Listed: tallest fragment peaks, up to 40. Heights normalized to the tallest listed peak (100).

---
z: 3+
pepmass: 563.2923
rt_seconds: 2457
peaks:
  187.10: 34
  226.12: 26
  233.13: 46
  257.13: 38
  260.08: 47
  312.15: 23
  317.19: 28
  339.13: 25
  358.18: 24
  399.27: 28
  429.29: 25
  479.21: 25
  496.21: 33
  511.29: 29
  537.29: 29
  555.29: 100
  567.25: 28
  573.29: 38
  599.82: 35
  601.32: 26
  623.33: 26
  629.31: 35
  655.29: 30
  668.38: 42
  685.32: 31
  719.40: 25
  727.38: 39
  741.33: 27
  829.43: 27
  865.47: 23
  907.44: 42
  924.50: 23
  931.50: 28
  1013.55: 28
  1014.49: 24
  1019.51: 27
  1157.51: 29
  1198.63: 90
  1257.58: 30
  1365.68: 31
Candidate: LATWTIQGAANALSGDV
Confidence: 60%
Alternative assignments: another sequence or form (confidence 40%)
Fragment ions: 573.29 (b5); 1013.55 (b10); 1198.63 (b12 +NA); 555.29 (b5-H2O); 668.38 (b6-H2O); 924.50 (b9-H2O); 260.08 (int(SGD))

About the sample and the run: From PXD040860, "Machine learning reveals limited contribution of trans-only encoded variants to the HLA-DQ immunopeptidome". The specimen is from Homo sapiens. Experimental condition: run type: fraction series; strain: IHW09004; material: HLA-homozygous B lymphoblastoid cells; medium: RPMI with 15% fetal bovine serum and sodium pyruvate; extract: HLA-DQ-bound peptides (SPVL3 antibody affinity eluate); fraction: RP-HPLC fraction 26. Measurement was carried out with no protease digestion. Which instrument? TripleTOF 5600.